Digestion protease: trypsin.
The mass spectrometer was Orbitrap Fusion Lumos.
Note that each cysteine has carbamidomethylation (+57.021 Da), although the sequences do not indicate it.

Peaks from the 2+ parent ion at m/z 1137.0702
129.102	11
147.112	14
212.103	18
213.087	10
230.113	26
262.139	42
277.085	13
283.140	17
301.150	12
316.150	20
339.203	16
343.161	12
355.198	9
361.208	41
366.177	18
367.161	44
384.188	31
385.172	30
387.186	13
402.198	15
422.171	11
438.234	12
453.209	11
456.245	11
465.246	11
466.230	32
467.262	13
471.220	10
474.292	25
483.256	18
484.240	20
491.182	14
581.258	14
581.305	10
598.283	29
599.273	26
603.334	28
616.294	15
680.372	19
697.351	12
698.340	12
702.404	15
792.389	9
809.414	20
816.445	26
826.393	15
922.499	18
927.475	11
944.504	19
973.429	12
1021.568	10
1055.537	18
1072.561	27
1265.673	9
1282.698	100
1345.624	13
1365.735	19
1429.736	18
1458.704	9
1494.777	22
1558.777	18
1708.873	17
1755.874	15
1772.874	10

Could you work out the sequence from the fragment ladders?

The precursor sits at m/z 1137.0702 with charge 2+, so the neutral mass is 2272.126 Da.

y ladder from the C-terminus, baseline water + proton = 19.018:
y1 147.112: +128.094 = K
y2 262.139: +115.027 = D
y3 361.208: +99.069 = V
y4 474.292: +113.084 = L/I
y5 603.334: +129.042 = E
y6 702.404: +99.070 = V
y7 816.445: +114.041 = N
y8 944.504: +128.059 = Q
y9 1072.561: +128.057 = Q
y11 1282.698: +210.137 = maybe L/I + P; order not shown
y12 1429.736: +147.038 = M(+15.99)
y13 1558.777: +129.041 = E
y15 1772.874: +214.097 = maybe D + V; order not shown
How far from the last y ion to MH+? 500.26 = a stretch that the mass alone does not identify

The b series is read from the N-terminus and starts from a proton (1.007):
b2 230.113: +229.106 = maybe Q + T; order not shown
b3 301.150: +71.037 = A
b4 402.198: +101.048 = T
b6 616.294: +214.096 = maybe D + V; order not shown

b 402.198 plus y 1772.874 differs from the neutral mass plus two protons by 99.07 = V
b 616.294 plus y 1772.874 differs from the neutral mass plus two protons by 115.03 = D
b 616.294 plus y 1558.777 differs from the neutral mass plus two protons by 99.07 = V

What the steps support is [gap 229.106]ATVDVEM(ox)[gap 210.137]QQNVELVDK; they leave the rest open. L = Leu or Ile.

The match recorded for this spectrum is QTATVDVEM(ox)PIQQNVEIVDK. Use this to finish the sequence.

- QT: calculated 229.106, observed 229.106
- PI: calculated 210.137, observed 210.137
The peptide's calculated mass is 2272.126 Da.

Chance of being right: 99%
Fragment assignments: 1282.698 = y11+; 262.139 = y2+; 361.208 = y3+; 384.188 = b4-H2O+; 385.172 = b4-NH3+; 598.283 = b6-H2O+; 603.334 = y5+; 1072.561 = y9+; 599.273 = b6-NH3+; 230.113 = b2+; 816.445 = y7+; 474.292 = y4+; 1494.777 = y13-CH4SO+; 484.240 = b5-NH3+; 316.150 = internal TVD; 1365.735 = y12-CH4SO+; 680.372 = internal PIQQNV; 944.504 = y8+; 1055.537 = y9-NH3+; 1429.736 = y12+; 212.103 = b2-H2O+; 1558.777 = y13+; 483.256 = b5-H2O+; 1708.873 = y15-CH4SO+; 283.140 = b3-H2O+; 339.203 = internal PIQ; 826.393 = b8-H2O+; 402.198 = b4+; 702.404 = y6+; 616.294 = b6+; 147.112 = y1+; 491.182 = internal DVEM(ox); 277.085 = internal EM(ox); 387.186 = internal ATVD; 467.262 = internal PIQQ; 698.340 = b7-NH3+; 301.150 = b3+; 973.429 = b9-H2O+; 697.351 = b7-H2O+; 343.161 = internal NVE; 927.475 = y8-NH3+; 456.245 = internal NVEI; 129.102 = y1-H2O+; 581.305 = internal PIQQN; 1772.874 = y15+; 213.087 = b2-NH3+; 471.220 = internal QNVE; 1265.673 = y11-NH3+
Another precursor seems to contribute: GM(ox)ENAPTVILQSHIDMVCDK/2 at m/z 1137.53, with 422.171 = y3+; 1345.624 = y11+; 1458.704 = y12+; 1755.874 = y15+